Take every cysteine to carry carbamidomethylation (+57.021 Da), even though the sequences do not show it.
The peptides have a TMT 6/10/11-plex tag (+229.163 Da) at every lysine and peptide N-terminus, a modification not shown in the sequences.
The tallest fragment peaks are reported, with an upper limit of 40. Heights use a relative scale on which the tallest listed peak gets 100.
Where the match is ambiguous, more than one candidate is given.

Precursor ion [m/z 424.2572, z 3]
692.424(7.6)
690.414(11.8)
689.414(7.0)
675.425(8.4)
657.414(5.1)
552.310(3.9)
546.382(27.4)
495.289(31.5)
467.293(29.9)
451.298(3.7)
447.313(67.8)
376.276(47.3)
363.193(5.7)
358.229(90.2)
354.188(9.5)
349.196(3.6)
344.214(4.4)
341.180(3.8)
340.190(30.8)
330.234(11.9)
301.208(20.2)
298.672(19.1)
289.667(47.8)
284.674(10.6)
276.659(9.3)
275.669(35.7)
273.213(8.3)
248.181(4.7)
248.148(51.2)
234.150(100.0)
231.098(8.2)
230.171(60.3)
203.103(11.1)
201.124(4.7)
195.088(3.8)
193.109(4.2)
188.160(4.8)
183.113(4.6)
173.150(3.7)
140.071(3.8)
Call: AGHTEVAK (confident)
Modified residues: only the fixed ones | Molecular formula: C50[13C]8H97N13[15N]2O16 | Backbone bonds with an ion: 7 of 7 | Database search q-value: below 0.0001 | From protein: Ankyrin-1 (Ank1, Q02357) | Position in protein: 443-450 | Protein's organism: Mus musculus | Observed mass: 1269.750 Da | Order not shown by the fragments: none
Fragment annotation:
y1: 376.276
y2: 447.313
y3: 546.382
y4: 675.425
b1: 301.208
b2: 358.229
b3: 495.289
b3++: 248.148
b4++: 298.672
b5++: 363.193
y4-H2O: 657.414
b4-H2O++: 289.667
b5-H2O++: 354.188
a1: 273.213
a2: 330.234
a3: 467.293
int(GH): 195.088
int(TE-CO): 203.103
int(TE): 231.098
tag ion: 230.171

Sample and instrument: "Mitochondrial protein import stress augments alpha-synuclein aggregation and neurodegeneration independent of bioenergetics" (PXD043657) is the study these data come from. Sample origin: Mus musculus. Sample details: material: spinal cord, Triton X-100 insoluble fraction; extract: 0.5% Triton X-100 insoluble fraction. For digestion, trypsin was used. What were the spectra measured on? Orbitrap Fusion Lumos.